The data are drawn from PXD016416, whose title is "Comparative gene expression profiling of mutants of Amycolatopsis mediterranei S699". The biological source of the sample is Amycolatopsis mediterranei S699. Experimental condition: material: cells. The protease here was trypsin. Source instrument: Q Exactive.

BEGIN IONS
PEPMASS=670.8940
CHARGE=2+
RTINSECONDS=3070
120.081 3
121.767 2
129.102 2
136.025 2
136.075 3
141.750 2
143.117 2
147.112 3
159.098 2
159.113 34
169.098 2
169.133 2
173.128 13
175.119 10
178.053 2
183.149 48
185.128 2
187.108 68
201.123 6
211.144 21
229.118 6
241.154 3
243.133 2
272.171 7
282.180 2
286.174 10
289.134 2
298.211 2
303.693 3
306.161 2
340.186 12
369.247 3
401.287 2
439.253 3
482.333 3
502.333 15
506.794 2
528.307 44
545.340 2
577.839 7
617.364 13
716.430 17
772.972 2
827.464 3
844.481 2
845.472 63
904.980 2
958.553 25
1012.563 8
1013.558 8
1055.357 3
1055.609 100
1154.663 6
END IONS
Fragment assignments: 1055.609 = y9; 187.108 = b2; 845.472 = y7; 183.149 = int. PI-CO; 528.307 = y9^2; 159.113 = a2; 958.553 = y8; 211.144 = int. PI; 716.430 = y6; 502.333 = y4; 617.364 = y5; 340.186 = int. PIE; 286.174 = b3; 175.119 = y1; 577.839 = y10^2; 229.118 = int. EV; 1154.663 = y10; 201.123 = int. EV-CO; 439.253 = int. VPIE; 827.464 = y7-H2O; 243.133 = int. IE; 401.287 = y3; 169.098 = b2-H2O
Candidates:
1. SVVPIEVDTLLR (confidence 99%)
Matched intensity: 84%
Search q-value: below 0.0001
Protein: 4-hydroxy-tetrahydrodipicolinate synthase (dapA, A0A9R0P2A3)
Taxon: Amycolatopsis mediterranei
Neutral mass: 1339.773 Da
Order not shown by the fragments: S1-V2